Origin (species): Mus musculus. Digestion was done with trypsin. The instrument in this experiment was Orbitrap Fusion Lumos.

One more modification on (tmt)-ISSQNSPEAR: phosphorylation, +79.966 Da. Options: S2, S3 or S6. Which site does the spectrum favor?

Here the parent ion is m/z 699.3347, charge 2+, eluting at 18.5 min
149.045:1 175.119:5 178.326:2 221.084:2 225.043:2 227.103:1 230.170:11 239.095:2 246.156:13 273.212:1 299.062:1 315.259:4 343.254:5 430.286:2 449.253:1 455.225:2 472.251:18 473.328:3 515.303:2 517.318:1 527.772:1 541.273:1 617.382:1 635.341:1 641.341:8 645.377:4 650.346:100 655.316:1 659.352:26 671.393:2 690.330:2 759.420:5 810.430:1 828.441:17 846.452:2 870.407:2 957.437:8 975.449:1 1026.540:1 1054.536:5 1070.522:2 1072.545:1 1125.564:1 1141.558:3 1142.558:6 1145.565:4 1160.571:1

(tmt)-ISSQNS(ph)PEAR, modified at S6. Evidence: b3 at 517.318, b4 at 645.377 and b5 at 759.420. Fits S6. Does not fit S3. Compatible with b2 at 430.286, b4 at 645.377 and b5 at 759.420: S6. Not compatible: S2.

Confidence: 99%
Peak assignments:
175.119  y1
246.156  y2
472.251  y4
343.254  b1
430.286  b2
517.318  b3
645.377  b4
759.420  b5
455.225  y4-NH3
541.273  y5-H3PO4
655.316  y6-H3PO4
870.407  y8-H3PO4
957.437  y9-H3PO4
828.441  b6-H3PO4
1054.536  b8-H3PO4
1125.564  b9-H3PO4
315.259  a1
617.382  a4
650.346  p-H3PO4^2+
690.330  p-H2O^2+
227.103  internal PE
230.170  whole tag